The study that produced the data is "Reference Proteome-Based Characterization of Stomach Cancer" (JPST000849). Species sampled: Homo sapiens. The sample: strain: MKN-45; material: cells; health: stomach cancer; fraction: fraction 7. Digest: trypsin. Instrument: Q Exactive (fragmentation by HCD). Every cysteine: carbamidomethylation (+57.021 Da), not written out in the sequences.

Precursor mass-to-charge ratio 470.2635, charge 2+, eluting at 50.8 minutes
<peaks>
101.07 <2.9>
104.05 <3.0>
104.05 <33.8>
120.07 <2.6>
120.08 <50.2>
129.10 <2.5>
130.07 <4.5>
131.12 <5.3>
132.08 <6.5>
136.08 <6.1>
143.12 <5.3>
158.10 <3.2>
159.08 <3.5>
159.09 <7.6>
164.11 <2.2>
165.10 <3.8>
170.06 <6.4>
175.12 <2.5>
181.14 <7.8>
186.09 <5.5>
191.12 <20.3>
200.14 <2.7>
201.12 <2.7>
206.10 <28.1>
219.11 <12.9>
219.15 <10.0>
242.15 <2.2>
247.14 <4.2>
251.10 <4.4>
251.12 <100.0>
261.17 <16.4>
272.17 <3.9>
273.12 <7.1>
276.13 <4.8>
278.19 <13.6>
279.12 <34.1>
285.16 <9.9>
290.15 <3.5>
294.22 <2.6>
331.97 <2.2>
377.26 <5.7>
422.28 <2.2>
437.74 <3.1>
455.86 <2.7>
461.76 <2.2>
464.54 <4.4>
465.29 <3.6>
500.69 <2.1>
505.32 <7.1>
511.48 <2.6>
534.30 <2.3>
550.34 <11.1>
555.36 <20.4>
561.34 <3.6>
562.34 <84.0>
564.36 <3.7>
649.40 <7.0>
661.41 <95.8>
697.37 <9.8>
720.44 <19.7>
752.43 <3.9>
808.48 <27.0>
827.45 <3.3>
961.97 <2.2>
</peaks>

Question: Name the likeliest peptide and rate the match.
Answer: MFVGQVPR(+6.02) (near certain)

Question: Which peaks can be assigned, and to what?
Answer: 101.07: Imm-Q, 104.05: Imm-M, 120.08: Imm-F, 164.11: y1-NH3, 181.14: y1, 186.09: int. GQ, 219.15: int. FV-CO, 247.14: int. FV, 251.12: a2, 261.17: y2-NH3, 278.19: y2, 279.12: b2, 285.16: int. VGQ, 377.26: y3, 505.32: y4, 562.34: y5, 661.41: y6, 808.48: y7